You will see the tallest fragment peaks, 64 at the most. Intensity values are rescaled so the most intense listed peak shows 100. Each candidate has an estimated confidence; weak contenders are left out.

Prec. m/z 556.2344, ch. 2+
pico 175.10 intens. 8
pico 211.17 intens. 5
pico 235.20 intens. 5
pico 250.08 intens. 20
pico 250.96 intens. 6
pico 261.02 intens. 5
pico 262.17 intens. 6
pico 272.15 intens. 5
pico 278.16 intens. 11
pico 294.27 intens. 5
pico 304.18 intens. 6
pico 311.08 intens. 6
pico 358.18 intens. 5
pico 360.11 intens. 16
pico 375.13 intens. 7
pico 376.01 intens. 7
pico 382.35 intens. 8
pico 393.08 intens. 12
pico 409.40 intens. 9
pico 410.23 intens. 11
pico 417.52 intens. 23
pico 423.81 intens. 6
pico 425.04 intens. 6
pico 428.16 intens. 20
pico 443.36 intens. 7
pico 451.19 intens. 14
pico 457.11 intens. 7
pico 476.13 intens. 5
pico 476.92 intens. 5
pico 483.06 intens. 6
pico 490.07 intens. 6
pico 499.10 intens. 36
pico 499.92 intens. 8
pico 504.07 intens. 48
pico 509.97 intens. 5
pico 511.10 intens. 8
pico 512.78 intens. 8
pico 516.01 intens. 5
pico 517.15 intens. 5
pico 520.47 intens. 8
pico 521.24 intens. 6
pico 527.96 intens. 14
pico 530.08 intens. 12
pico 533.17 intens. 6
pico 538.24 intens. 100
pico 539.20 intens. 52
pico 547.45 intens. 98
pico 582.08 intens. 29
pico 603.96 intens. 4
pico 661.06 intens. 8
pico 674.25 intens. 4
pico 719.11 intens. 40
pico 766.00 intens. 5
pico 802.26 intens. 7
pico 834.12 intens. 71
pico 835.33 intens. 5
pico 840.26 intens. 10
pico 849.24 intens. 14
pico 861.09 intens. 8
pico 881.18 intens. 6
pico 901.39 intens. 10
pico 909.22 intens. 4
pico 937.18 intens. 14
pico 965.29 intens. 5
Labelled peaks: 175.10 (y1+ +R), 304.18 (y2+ +E), 451.19 (y3+ +F), 582.08 (y4+ +M), 719.11 (y5+ +H), 360.11 (y5++), 834.12 (y6+ +D), 417.52 (y6++), 499.10 (y7++ +Y), 278.16 (b2+ +NY), 393.08 (b3+ +D), 530.08 (b4+ +H), 661.06 (b5+ +M), 937.18 (b7+ +FE), 261.02 (b2-NH3+), 375.13 (b3-H2O+), 250.08 (a2+), 909.22 (a7+), 547.45 (prec-H2O++)
Putative peptide: NYDHMFER
Estimated confidence: 99%
Chemical formula: C48H66N14O15S
Calculated monoisotopic mass: 1110.4553 Da
Error: -0.9 ppm
Matched intensity: 47%
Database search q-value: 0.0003
Order taken from the database: none

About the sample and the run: Proteolytic enzyme: trypsin. Mass spectrometer Orbitrap Fusion Lumos, fragmentation CID. Fragment m/z values are accurate only to about 0.5.